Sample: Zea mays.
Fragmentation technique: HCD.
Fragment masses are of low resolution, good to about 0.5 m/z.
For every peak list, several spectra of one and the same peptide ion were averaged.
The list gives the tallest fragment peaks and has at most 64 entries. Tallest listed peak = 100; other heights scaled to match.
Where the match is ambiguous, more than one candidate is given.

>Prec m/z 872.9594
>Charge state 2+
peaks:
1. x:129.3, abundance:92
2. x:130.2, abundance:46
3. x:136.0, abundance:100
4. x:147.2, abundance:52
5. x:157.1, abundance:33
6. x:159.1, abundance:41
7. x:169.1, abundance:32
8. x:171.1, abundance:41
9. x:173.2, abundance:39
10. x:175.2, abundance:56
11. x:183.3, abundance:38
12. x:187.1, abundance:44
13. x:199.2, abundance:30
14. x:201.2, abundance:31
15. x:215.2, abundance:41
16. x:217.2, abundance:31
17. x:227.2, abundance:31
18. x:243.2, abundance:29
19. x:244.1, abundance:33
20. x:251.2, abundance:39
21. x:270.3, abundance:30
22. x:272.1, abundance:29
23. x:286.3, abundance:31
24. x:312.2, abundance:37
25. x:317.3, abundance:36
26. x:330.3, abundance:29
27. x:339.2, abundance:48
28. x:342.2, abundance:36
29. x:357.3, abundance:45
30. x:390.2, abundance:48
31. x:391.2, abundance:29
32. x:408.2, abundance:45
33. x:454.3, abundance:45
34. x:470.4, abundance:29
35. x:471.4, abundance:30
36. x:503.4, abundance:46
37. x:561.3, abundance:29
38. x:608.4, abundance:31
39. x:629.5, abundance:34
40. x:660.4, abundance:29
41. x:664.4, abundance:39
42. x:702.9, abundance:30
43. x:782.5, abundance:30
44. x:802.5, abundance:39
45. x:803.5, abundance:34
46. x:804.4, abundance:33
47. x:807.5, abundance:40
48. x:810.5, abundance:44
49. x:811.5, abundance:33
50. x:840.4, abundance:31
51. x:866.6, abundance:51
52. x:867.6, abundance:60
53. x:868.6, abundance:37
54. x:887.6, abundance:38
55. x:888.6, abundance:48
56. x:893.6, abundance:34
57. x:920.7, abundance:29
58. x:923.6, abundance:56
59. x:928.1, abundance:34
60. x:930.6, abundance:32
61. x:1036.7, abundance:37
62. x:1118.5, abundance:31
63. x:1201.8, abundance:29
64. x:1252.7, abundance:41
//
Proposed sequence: LTDYDTLLENIHGLK
Assignment confidence: 0.99
Formula: C78H125N19O26
Explained intensity: 23%
Backbone bonds with an ion: 10 of 14
Assignments:
Y immonium 136.0
y1+ 147.2
b2+ 215.2
y2-NH3+ 243.2
b3-H2O+ 312.2
y3+ 317.3
b3+ 330.3
y4+ 454.3
b5+ 608.4
y7+ 810.5
y8+ 923.6
y9+ 1036.7
y11+ 1252.7